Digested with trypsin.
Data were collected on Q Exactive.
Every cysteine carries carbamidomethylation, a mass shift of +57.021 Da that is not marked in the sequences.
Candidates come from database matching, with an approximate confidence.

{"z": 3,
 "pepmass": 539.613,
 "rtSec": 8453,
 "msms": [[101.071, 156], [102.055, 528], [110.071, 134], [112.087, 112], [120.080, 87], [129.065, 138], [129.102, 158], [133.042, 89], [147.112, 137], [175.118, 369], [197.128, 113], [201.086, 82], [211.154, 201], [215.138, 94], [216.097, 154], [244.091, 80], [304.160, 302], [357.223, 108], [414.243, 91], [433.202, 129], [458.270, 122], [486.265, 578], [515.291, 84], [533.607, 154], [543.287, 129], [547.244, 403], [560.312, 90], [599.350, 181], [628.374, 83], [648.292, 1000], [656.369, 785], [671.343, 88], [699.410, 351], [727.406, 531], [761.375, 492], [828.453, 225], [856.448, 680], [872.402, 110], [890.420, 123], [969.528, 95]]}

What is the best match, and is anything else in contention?
RVTELGAELTNEER - secure

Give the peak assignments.
int(GA-28) 101.071, imm. E 102.055, imm. R-17 112.087, b2-17^2 120.080, int(GA) 129.065, y1 175.118, int(LT-18) 197.128, int(AE) 201.086, int(LT) 215.138, int(TN) 216.097, int(NE) 244.091, y2 304.160, b3 357.223, y3 433.202, a4 458.270, b4 486.265, parent-18^3 533.607, y4 547.244, b5 599.350, a6 628.374, y5 648.292, b6 656.369, a7 699.410, b7 727.406, y6 761.375, a8 828.453, b8 856.448, y7-18 872.402, y7 890.420, b9 969.528

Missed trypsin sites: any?
Missed cleavages: 1; C-terminal to R1.